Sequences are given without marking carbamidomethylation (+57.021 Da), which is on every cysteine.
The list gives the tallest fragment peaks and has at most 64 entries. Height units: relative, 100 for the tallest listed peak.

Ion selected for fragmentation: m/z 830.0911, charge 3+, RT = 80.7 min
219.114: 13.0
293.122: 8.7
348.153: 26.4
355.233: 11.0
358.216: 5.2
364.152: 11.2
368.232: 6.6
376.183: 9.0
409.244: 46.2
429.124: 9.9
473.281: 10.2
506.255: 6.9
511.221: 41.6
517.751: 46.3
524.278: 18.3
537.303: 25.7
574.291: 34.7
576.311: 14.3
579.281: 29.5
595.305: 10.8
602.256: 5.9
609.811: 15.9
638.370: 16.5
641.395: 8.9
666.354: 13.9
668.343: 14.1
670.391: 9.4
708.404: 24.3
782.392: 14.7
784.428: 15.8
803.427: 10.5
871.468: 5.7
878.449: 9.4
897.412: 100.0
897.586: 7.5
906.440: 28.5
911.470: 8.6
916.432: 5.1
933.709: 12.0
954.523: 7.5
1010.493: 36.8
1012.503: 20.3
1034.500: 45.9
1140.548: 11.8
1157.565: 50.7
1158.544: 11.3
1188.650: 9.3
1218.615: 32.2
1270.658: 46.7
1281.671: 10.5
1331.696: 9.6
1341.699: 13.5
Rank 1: FAEYPNALQIALFLDNMQYVK
Reliability: very high, 99%
Monoisotopic mass: 2487.2508 Da | Error: +0.3 ppm | Share of listed intensity explained: 60% | Bonds covered: 14 of 20 | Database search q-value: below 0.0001 | Measured neutral mass: 2487.251 Da | Order not fixed by the main ion series: F1-A2, P5-L8, Y19-K21
Ions assigned: 219.114 (b2), 348.153 (b3), 355.233 (internal LQI), 364.152 (internal AEY), 409.244 (y3), 511.221 (b4), 537.303 (y4), 579.281 (y9^2), 668.343 (y5), 782.392 (y6), 897.412 (y7), 906.440 (b8), 1010.493 (y8), 1034.500 (b9), 1140.548 (y9-17), 1157.565 (y9), 1218.615 (b11), 1270.658 (y10), 1331.696 (b12), 1341.699 (y11)

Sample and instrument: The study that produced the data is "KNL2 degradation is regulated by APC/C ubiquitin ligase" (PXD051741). The sample under study is from Arabidopsis thaliana. Sample conditions: extract: IgG bead affinity purification, in-gel tryptic digest. The proteins had been digested by trypsin. MS used: maXis.